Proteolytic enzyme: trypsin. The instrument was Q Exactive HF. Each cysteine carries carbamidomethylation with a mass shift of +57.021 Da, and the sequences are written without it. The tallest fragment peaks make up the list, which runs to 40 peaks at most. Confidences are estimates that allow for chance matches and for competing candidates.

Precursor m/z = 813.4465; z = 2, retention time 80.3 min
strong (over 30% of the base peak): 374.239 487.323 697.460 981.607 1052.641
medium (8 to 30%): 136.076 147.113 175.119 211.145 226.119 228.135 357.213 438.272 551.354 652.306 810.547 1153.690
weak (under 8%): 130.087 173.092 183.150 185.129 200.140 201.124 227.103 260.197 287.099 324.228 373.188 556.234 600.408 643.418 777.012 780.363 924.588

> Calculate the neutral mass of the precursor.
A neutral mass of 1624.878 Da follows from (m/z − 1.00728) × 2.

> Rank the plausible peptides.
VSDGNTAGNLPLINLK, 99%

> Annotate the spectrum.
| m/z | ion |
|---|---|
| 697.460 | y6 |
| 981.607 | y9 |
| 374.239 | y3 |
| 1052.641 | y10 |
| 487.323 | y4 |
| 551.354 | int(PLINL) |
| 147.113 | y1 |
| 211.145 | int(LP) |
| 1153.690 | y11 |
| 357.213 | y3-NH3 |
| 228.135 | int(NL) |
| 810.547 | y7 |
| 438.272 | int(NLPL) |
| 260.197 | y2 |
| 183.150 | int(LP-CO) |
| 173.092 | int(TA) |
| 200.140 | int(NL-CO) |
| 924.588 | y8 |
| 600.408 | y5 |
| 324.228 | int(LPL) |
| 287.099 | int(DGN) |
| 556.234 | b6-H2O |
| 130.087 | y1-NH3 |

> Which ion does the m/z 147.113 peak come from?
The ion at m/z 147.113 is y1, corresponding to the last residue (K), charge 1+.

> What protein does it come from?
Serine carboxypeptidase-like 18 (KK1_030535, A0A151RYX5), residues 200 to 215.

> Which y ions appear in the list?
y1, y2, y3, y4, y5, y6, y7, y8, y9, y10 and y11.

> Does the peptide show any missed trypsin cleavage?
No site was missed.